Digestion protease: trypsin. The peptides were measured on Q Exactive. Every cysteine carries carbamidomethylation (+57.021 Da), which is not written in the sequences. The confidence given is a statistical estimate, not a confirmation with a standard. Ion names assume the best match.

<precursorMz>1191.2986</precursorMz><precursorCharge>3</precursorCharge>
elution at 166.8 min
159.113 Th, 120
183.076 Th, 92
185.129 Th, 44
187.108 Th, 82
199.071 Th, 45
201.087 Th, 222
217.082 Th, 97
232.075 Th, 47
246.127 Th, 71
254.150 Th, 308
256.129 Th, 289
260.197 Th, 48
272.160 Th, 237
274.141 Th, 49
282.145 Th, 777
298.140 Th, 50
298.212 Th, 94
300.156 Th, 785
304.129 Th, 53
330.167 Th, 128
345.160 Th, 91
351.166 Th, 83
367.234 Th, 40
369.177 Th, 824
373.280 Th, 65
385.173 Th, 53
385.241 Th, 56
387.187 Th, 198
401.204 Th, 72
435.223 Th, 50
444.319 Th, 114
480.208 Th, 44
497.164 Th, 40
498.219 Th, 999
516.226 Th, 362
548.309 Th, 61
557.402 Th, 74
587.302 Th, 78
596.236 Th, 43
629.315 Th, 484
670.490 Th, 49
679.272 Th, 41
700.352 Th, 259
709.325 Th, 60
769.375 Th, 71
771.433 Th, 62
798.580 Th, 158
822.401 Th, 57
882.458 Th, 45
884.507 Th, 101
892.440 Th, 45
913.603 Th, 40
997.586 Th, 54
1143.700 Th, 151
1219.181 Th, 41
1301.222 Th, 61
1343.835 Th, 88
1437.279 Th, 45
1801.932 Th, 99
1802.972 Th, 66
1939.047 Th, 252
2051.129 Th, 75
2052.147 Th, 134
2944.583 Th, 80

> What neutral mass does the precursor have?
3570.874 Da, which is the difference m/z − 1.00728 multiplied by 3.

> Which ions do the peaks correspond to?
260.197 [y2 +IK], 373.280 [y3 +L], 444.319 [y4 +A], 557.402 [y5 +L], 670.490 [y6 +L], 798.580 [y7 +K], 913.603 [y8 +D], 1143.700 [y10 +TE], 1939.047 [y17], 201.087 [b2 +[Acetyl]-AS], 300.156 [b3 +V], 387.187 [b4 +S], 516.226 [b5 +E], 629.315 [b6 +L], 700.352 [b7 +A], 183.076 [b2-H2O], 282.145 [b3-H2O], 369.177 [b4-H2O], 498.219 [b5-H2O], 272.160 [a3], 159.113 [internal SV-CO], 185.129 [internal LA], 187.108 [internal SV], 199.071 [internal SE-H2O], 217.082 [internal SE], 232.075 [internal AC], 256.129 [internal SVS-H2O], 274.141 [internal SVS], 298.212 [internal ALI], 330.167 [internal SEL], 345.160 [internal LAC], 385.241 [internal SALI], 401.204 [internal SELA], 435.223 [internal IYSA], 497.164 [internal HDDE]

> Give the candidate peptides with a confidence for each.
* [Acetyl]-ASVSELACIYSALILHDDEVTVTEDKLLALIK (99%)

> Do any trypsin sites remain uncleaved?
The chain stayed uncut after K26, which makes 1.

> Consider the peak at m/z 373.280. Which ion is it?
For m/z 373.280, the assignment is y3: the last 3 residues (LIK), charge 1+.

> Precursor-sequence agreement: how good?
A theoretical m/z of 1191.2987 puts the error at -0.1 ppm.